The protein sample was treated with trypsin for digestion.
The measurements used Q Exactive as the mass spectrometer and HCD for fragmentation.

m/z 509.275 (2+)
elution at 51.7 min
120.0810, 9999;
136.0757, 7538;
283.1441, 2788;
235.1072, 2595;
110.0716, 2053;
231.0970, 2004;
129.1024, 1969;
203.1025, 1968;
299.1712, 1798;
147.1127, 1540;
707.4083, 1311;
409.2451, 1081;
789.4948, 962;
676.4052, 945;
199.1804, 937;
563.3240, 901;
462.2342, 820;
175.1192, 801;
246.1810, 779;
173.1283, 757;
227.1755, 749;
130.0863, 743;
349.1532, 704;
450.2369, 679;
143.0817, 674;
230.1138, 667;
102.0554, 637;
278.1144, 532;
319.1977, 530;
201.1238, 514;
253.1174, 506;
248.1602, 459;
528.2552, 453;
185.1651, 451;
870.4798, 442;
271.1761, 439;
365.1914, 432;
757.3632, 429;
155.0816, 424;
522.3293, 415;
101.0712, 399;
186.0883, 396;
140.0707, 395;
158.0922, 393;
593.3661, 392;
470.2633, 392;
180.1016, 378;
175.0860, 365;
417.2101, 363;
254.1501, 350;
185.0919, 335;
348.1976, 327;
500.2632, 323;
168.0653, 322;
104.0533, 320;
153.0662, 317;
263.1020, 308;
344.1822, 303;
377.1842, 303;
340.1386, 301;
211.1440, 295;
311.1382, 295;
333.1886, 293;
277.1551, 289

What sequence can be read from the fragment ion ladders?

The 2+ precursor ion, m/z 509.275, has neutral mass 1016.535 Da.

The y series is read from the C-terminus and starts from water plus a proton (19.018):
y1 147.1127: +128.0949 = K
y2 246.1810: +99.0683 = V
y3 409.2451: +163.0641 = Y
y4 522.3293: +113.0842 = L/I
y5 593.3661: +71.0368 = A
y6 707.4083: +114.0422 = N
y7 870.4798: +163.0715 = Y
The whole peptide (MH+) lies 147.06 above the last y ion, matching F

Spectrum assigned to FYNALYVK (calc. 1016.533 Da). The mass differences alone cannot distinguish L from I.

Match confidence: very high, 99%
Matched peaks:
imm. F 120.0810
y1-18 129.1024
y1-17 130.0863
imm. Y 136.0757
y1 147.1127
int(NA-28) 158.0922
int(NA) 186.0883
y2 246.1810
int(LY) 277.1551
int(YN) 278.1144
a2 283.1441
int(NAL) 299.1712
b2 311.1382
int(YNA) 349.1532
y3 409.2451
int(YNAL) 462.2342
prec-18^2 500.2632
y4 522.3293
y5 593.3661
y6 707.4083
y7 870.4798